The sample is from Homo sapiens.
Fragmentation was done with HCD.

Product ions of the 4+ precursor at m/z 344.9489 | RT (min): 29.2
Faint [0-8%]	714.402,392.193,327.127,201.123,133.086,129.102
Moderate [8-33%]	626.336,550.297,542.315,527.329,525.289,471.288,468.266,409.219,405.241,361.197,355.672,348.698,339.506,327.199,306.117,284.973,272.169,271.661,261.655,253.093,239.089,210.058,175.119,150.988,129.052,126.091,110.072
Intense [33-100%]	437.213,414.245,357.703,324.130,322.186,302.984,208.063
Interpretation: ADHIIIATGGRPR
ID confidence: confident, 99%
Molecular formula: C59H101N21O17
Theoretical neutral mass: 1375.7684 Da
Precursor error: -1.4 ppm
Intensity explained: 58%
Neutral mass: 1375.766 Da
Stretches of unproven order: A1-H3, G9-R11
Assignments:
- Imm-H, 110.072
- y1, 175.119
- int. DH, 253.093
- y5 2+, 271.661
- y2, 272.169
- b3-H2O, 306.117
- y6 2+, 322.186
- b3, 324.130
- y7-H2O 2+, 348.698
- y7 2+, 357.703
- y8-H2O 2+, 405.241
- a4, 409.219
- y8 2+, 414.245
- b4, 437.213
- y4-NH3, 468.266
- y5-NH3, 525.289
- y10 2+, 527.329
- y5, 542.315
- b5, 550.297
- y6-NH3, 626.336
- y7, 714.402